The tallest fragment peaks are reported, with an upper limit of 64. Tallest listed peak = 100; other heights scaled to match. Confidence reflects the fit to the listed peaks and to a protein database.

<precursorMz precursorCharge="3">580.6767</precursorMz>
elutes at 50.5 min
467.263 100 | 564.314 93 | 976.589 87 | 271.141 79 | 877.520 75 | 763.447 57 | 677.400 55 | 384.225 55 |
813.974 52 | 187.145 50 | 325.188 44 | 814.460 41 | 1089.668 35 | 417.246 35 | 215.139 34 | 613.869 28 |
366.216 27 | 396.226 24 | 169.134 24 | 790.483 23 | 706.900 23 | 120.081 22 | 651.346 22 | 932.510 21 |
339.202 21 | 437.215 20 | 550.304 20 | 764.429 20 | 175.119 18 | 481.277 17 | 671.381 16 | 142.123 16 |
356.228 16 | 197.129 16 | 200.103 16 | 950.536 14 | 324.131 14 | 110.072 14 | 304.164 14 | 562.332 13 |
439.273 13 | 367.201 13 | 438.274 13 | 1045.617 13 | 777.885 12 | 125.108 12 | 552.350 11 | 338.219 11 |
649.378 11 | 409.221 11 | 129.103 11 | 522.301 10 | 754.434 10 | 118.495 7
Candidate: LTIADHLVSLLFIER
Confidence in the match: secure
Molecular formula: C81H134N20O22
Monoisotopic mass: 1738.9982 Da
Precursor mass error: +5.8 ppm
Share of listed intensity explained: 59%
Protein: Flagella accessory protein E (flaE, Q6LWN8)
Peak assignments: y4 (564.314); y8 (976.589); y7 (877.520); y13²⁺ (763.447); y5 (677.400); y14²⁺ (813.974); a2 (187.145); y9 (1089.668); y3 (417.246); b2 (215.139); y10²⁺ (613.869); y6 (790.483); y12²⁺ (706.900); F immonium (120.081); b6 (651.346); b9-H2O (932.510); y5²⁺ (339.202); internal-IADH (437.215); b7 (764.429); y1 (175.119); y11²⁺ (671.381); b2-H2O (197.129); b9 (950.536); internal-ADH (324.131); H immonium (110.072); y2 (304.164); b10-H2O (1045.617); y13-H2O²⁺ (754.434)

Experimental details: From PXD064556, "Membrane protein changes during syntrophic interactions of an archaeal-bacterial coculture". The study covers Nitratidesulfovibrio vulgaris str. Hildenborough and Methanococcus maripaludis S2. The study examines how membrane proteins change when the methanogenic archaeon Methanococcus maripaludis grows in syntrophic coculture with the bacterium Desulfovibrio vulgaris. Monocultures of each partner and cocultures were grown anaerobically in CCMA medium to stationary phase, in 5 biological replicates each, and analysed by label-free proteomics. Sample details: treatment: monoculture; material: whole cells; medium: CCMA medium, anaerobic, 37 °C; time: stationary phase. Digestion of the proteins employed trypsin. MS2 spectra: HCD, acquired on Orbitrap Exploris 480.